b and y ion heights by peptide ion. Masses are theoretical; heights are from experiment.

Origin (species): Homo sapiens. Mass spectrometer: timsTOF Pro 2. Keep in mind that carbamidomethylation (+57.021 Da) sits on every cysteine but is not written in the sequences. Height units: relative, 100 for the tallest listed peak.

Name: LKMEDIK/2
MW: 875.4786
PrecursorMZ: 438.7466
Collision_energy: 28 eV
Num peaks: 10
242.186 57 b2
260.197 39 y2
373.227 28 b3
375.224 48 y3
502.269 59 b4
504.266 26 y4
617.296 34 b5
635.307 100 y5
730.380 27 b6
763.402 64 y6

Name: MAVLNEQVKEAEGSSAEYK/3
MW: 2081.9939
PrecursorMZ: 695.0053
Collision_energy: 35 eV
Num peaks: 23
302.153 54 b3
439.219 27 y3
471.214 32 y9++
510.256 21 y4
571.797 48 b10++
599.783 33 y11++
649.317 46 y12++
684.320 42 y6
741.341 39 y7
777.868 40 y14++
786.381 11 b7
787.380 49 b15++
834.889 58 y15++
870.384 12 y8
891.431 100 y16++
940.965 41 y17++
941.421 40 y9
976.484 28 y18++
1013.545 22 b9
1070.464 35 y10
1198.559 40 y11
1213.625 26 b11
1297.627 19 y12

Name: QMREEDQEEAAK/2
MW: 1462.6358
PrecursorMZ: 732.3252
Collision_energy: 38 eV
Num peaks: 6
418.230 59 y4
789.320 19 b6
1046.421 98 b8
1175.463 100 b9
1246.500 98 b10
1317.538 62 b11

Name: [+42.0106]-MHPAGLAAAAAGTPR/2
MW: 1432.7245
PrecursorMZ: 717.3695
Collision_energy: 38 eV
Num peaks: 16
272.172 100 y2
311.117 45 b2
536.229 37 b5
572.315 27 y6
643.352 70 y7
649.313 43 b6
714.389 13 y8
720.350 42 b7
785.426 45 y9
791.387 56 b8
898.510 33 y10
955.532 55 y11
1004.498 35 b11
1026.569 34 y12
1123.622 36 y13
1162.567 19 b13

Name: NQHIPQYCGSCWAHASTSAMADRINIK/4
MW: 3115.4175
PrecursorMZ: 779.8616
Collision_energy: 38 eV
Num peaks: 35
243.109 41 b2
295.656 36 b5++
380.168 83 b3
441.217 81 b7++
480.768 100 y8++
493.252 83 b4
521.232 43 b8++
590.305 46 b5
593.259 43 b10++
643.425 52 y5
653.843 59 y12++
689.361 91 y13++
718.363 70 b6
757.891 57 y14++
758.452 76 y6
766.314 38 b12++
793.409 83 y15++
801.832 66 b13++
829.489 36 y7
870.362 67 b14++
881.426 8 b7
886.449 54 y16++
960.530 19 y8
966.464 78 y17++
1031.567 73 y9
1038.491 37 y19++
1041.457 37 b8
1118.506 63 y20++
1118.599 83 y10
1185.511 8 b10
1200.038 48 y21++
1219.646 70 y11
1306.678 67 y12
1377.715 45 y13
1602.658 40 b13

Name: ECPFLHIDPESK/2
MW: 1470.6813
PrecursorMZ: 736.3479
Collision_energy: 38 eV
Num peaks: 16
290.081 65 b2
460.240 100 y4
534.202 58 b4
575.267 62 y5
647.286 63 b5
688.351 72 y6
784.345 26 b6
825.410 84 y7
897.429 85 b7
938.494 75 y8
1012.456 77 b8
1085.563 65 y9
1109.508 10 b9
1182.615 77 y10
1238.551 49 b10
1325.583 46 b11

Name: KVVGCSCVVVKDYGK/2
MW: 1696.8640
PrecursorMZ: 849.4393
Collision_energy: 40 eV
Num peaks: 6
482.225 88 y4
791.354 100 b7
808.456 45 y7
907.525 64 y8
989.491 55 b9
1154.587 52 y10

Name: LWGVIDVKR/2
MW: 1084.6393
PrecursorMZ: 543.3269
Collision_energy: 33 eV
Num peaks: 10
300.171 20 b2
303.214 47 y2
357.192 27 b3
402.282 6 y3
456.261 27 b4
517.309 43 y4
630.393 48 y5
729.462 53 y6
786.483 100 y7
972.562 18 y8